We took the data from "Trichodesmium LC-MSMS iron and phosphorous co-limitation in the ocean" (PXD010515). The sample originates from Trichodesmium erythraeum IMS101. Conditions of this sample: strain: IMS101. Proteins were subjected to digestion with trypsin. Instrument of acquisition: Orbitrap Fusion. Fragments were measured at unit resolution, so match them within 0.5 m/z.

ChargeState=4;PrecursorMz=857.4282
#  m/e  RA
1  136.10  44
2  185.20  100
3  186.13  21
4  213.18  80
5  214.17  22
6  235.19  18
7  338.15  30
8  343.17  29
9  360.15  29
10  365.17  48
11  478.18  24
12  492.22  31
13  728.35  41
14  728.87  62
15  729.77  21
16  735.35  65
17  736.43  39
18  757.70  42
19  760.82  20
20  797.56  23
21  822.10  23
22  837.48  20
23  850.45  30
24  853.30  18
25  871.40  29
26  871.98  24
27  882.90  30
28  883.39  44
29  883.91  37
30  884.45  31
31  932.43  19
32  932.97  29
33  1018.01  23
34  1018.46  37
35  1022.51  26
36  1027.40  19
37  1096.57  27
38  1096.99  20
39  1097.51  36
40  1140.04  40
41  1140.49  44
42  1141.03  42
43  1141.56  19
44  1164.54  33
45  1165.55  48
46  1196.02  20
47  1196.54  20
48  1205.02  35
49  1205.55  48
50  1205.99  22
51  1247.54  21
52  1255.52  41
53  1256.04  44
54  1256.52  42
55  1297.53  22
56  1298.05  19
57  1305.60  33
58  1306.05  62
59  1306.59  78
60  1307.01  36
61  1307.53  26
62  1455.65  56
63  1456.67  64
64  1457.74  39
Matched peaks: 360.15 [y3+], 735.35 [y6+], 850.45 [y7+], 1164.54 [y10+], 1455.65 [y13+], 728.35 [y13++], 883.39 [y16++], 932.43 [y17++], 1018.01 [y19++], 1096.57 [y21++], 1140.49 [y22++], 1205.02 [y23++], 1255.52 [y24++], 837.48 [y24+++], 1306.05 [y25++], 213.18 [b2+], 343.17 [y3-NH3+], 365.17 [b4-H2O+], 185.20 [a2+], 1196.02 [y23-NH3++ or y23-H2O++], 136.10 [Y immonium], 736.43 [y6+ M+1]
Top hit: IVIGGDYVTTESGTGLVHTAPGHGQEDYIVGQR
Confidence in the match: high
Mods: none
Calculated monoisotopic mass: 3425.6852 Da
Error: -0.4 ppm
Matched intensity: 41%
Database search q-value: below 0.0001
Source protein: Isoleucine--tRNA ligase (ileS, Q10YK7)
Residues: 326-358
Measured neutral mass: 3425.684 Da